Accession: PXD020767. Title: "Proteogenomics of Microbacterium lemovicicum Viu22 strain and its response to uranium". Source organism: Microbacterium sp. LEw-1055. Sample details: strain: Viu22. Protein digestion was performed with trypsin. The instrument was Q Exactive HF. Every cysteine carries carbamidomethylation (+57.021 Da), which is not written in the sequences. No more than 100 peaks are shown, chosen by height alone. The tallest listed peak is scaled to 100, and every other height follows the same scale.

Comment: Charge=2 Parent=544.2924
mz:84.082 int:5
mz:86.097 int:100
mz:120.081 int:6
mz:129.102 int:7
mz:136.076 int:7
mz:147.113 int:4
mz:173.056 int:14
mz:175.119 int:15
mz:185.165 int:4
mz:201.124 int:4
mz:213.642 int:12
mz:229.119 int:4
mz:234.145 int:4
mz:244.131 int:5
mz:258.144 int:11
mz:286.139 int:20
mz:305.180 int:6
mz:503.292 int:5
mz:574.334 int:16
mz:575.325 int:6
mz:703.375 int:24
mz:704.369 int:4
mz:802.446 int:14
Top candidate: DGLVEASGALR [confident, 99%]
Mods: none
Calculated monoisotopic mass: 1086.5669 Da
Error: +3.0 ppm
Share of listed intensity explained: 77%
Measured neutral mass: 1086.570 Da
Order taken from the database: D1-G2, S7-L10
What each peak is:
m/z 175.12: y1
m/z 503.29: y5
m/z 574.33: y6
m/z 703.38: y7
m/z 802.45: y8
m/z 173.06: b2
m/z 286.14: b3
m/z 258.14: a3
m/z 201.12: VE-CO internal
m/z 229.12: VE internal
m/z 86.10: imm L/I